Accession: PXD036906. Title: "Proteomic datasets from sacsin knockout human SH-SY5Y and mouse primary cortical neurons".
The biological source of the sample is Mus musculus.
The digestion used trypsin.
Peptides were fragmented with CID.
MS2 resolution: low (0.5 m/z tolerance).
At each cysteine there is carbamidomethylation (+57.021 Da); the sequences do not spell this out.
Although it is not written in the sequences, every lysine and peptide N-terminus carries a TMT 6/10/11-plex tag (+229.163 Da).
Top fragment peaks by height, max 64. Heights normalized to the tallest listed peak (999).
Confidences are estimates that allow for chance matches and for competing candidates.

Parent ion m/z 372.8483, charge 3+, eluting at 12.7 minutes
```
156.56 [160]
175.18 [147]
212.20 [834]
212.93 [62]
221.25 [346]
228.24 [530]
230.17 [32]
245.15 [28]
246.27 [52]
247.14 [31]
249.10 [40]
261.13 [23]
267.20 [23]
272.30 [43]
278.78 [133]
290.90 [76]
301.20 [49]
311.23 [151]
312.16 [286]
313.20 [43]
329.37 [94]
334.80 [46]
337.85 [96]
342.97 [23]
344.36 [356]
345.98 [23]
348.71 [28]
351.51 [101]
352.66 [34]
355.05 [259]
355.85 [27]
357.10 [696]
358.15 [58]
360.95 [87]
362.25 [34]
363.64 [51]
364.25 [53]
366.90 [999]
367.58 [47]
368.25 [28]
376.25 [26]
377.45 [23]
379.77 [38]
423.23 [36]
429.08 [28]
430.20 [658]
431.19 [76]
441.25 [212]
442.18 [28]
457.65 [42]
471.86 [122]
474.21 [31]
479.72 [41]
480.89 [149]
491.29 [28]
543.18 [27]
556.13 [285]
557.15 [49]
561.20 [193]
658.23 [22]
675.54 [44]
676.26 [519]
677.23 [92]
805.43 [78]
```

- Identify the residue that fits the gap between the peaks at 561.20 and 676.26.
  The separation is 115.06, consistent with aspartate (D) at residue mass 115.03.

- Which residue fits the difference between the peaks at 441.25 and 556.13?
  The gap comes to 114.88. The residue that fits is aspartate (D), residue mass 115.03.

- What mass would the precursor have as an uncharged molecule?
  1115.523 Da, the result of (m/z minus 1.00728) times 3.

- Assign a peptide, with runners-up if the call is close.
  AEMDEHR (very high)

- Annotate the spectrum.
  156.56 -> y2²⁺, 175.18 -> y1, 221.25 -> y3²⁺, 278.78 -> y4²⁺, 301.20 -> b1, 312.16 -> y2, 344.36 -> y5²⁺, 366.90 -> p-H2O³⁺, 430.20 -> b2, 431.19 -> b2 M+1, 441.25 -> y3, 442.18 -> y3 M+1, 471.86 -> b6²⁺, 556.13 -> y4, 557.15 -> y4 M+1, 561.20 -> b3, 676.26 -> b4, 677.23 -> b4 M+1, 805.43 -> b5